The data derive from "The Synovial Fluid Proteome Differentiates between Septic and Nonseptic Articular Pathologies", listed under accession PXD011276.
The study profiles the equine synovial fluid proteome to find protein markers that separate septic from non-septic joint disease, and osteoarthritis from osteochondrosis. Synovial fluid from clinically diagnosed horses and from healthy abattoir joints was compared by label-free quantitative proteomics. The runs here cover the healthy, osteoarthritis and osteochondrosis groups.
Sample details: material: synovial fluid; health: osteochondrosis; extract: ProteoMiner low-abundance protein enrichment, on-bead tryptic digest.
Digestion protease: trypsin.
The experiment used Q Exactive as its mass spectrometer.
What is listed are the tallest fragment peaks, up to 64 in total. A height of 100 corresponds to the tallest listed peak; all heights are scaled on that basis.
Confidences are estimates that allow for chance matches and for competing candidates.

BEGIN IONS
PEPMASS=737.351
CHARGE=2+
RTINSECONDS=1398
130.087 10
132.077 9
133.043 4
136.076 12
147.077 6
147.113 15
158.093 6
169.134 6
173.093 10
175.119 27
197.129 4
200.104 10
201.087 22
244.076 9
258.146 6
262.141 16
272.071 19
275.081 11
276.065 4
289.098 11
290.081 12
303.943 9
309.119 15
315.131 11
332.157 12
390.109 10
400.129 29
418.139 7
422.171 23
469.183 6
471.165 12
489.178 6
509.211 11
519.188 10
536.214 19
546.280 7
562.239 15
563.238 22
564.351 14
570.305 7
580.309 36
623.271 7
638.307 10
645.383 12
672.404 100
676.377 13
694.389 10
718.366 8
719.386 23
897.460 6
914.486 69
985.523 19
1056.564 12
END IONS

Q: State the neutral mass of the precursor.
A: In daltons, 1472.687, from (m/z − 1.00728) × 2.

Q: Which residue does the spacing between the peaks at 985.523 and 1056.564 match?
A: The spacing comes out at 71.041. That corresponds to alanine (A), residue mass 71.037.

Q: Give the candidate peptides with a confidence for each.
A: EC(cam)QAAPVTASHFR
Match confidence: very strong, 99%

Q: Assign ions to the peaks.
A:
m/z 133.04: immonium C(cam)
m/z 158.09: y1-NH3+
m/z 175.12: y1+
m/z 272.07: b2-H2O+
m/z 290.08: b2+
m/z 400.13: b3-H2O+
m/z 418.14: b3+
m/z 471.17: b4-H2O+
m/z 489.18: b4+
m/z 546.28: y4+
m/z 718.37: y6+
m/z 897.46: y8-NH3+
m/z 914.49: y8+
m/z 985.52: y9+
m/z 1056.56: y10+

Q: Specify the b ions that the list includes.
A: b2, b3 and b4.